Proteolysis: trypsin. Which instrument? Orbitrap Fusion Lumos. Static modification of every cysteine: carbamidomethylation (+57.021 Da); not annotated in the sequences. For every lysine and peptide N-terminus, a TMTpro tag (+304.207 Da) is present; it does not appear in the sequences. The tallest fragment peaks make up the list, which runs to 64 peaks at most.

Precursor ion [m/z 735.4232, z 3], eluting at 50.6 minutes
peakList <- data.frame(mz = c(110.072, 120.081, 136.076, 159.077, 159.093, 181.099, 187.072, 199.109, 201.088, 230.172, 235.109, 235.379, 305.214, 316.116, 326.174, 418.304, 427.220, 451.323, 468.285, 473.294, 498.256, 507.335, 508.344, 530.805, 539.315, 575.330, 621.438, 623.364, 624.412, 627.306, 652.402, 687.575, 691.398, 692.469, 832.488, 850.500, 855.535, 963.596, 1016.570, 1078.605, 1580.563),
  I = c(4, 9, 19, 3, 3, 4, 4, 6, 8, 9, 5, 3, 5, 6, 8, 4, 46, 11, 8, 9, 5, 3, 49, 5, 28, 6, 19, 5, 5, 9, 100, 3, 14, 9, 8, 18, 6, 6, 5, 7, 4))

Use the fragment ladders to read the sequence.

The precursor appears at m/z 735.4232 with charge 3+; its neutral mass is 2203.248 Da.

y series, C-terminal residue first, counted from water plus a proton (19.018):
y1 451.323: +432.305 = K(+304.21)
y2 508.344: +57.021 = G
y3 621.438: +113.094 = L/I
y4 692.469: +71.031 = A
y5 855.535: +163.066 = Y
Last y ion to whole peptide (MH+): 1348.72 = unidentified residues

b series, reading in from the N-terminus, initial value a proton (1.007):
b1 468.285: +467.278 = Y with the terminal +304.21
b2 539.315: +71.030 = A
b3 652.402: +113.087 = L/I
b5 850.500: +198.098 = a gap consistent with P + T
b6 963.596: +113.096 = L/I
b7 1078.605: +115.009 = D

Given the precursor mass, the b ion at 1078.605 and the y ion at 855.535 break bonds that are 271.12 apart: a gap consistent with D + R

The steps fix YAL[198.098]LD[271.12]YALGK, where a mass stands for residues that they leave open. Read L as L or I.

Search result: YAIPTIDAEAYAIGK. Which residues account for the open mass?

The gap of 198.098 is PT, calculated 198.100.
The gap of 271.12 is AEA, calculated 271.117.
Total: 2203.239 Da calculated, 2203.248 Da from the precursor.

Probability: 99%
Marked peaks: 136.076 is imm Y, 159.077 is DA-CO internal, 181.099 is PT-H2O internal, 187.072 is DA internal, 199.109 is PT internal, 201.088 is AE internal, 235.109 is AY internal, 316.116 is DAE internal, 427.220 is PTID internal, 451.323 is y1, 468.285 is b1, 498.256 is PTIDA internal, 508.344 is y2, 539.315 is b2, 621.438 is y3, 624.412 is a3, 627.306 is PTIDAE internal, 652.402 is b3, 692.469 is y4, 832.488 is b5-H2O, 850.500 is b5, 855.535 is y5, 963.596 is b6, 1078.605 is b7